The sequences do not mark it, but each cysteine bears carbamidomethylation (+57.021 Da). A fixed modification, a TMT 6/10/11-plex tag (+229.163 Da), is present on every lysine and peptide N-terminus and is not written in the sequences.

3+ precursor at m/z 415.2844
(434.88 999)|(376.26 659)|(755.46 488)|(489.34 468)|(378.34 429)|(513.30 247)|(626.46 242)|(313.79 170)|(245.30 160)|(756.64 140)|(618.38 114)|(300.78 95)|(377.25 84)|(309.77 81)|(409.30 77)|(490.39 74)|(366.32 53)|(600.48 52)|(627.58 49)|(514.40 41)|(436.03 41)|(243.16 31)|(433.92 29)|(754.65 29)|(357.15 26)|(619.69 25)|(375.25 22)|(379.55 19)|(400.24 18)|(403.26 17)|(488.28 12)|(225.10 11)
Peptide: AVILELK [0.99]
Modifications: only the fixed ones
Formula: C53[13C]8H108N10[15N]2O14
Precursor mass error: -0.3 ppm
Intensity explained: 92%
Cleavages seen: 5 of 6
Protein: Thimet oligopeptidase (THOP1, P52888)
Location: 311-317
Species: Homo sapiens
Fragment ions:
(434.88 999) <b6++>|(376.26 659) <y1>|(755.46 488) <b5>|(489.34 468) <y2>|(378.34 429) <b5++>|(513.30 247) <b3>|(626.46 242) <b4>|(313.79 170) <b4++>|(245.30 160) <y2++>|(756.64 140) <b5 isotope>|(618.38 114) <y3>|(300.78 95) <n/a>|(377.25 84) <y1 isotope>|(309.77 81) <y3++>|(409.30 77) <precursor-H2O+++>|(490.39 74) <y2 isotope>|(366.32 53) <y4++>|(600.48 52) <n/a>|(627.58 49) <b4 isotope>|(514.40 41) <b3 isotope>|(436.03 41) <n/a>|(243.16 31) <n/a>|(433.92 29) <n/a>|(754.65 29) <n/a>|(357.15 26) <n/a>|(619.69 25) <n/a>|(375.25 22) <n/a>|(379.55 19) <n/a>|(400.24 18) <b2>|(403.26 17) <n/a>|(488.28 12) <n/a>|(225.10 11) <n/a>

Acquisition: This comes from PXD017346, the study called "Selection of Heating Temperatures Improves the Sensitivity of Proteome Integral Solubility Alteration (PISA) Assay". This one is from Homo sapiens. The sample: material: cell line lysate. The sample was digested using trypsin. Fragmentation by CID; spectra measured on Orbitrap Fusion. Fragment m/z values are accurate only to about 0.5.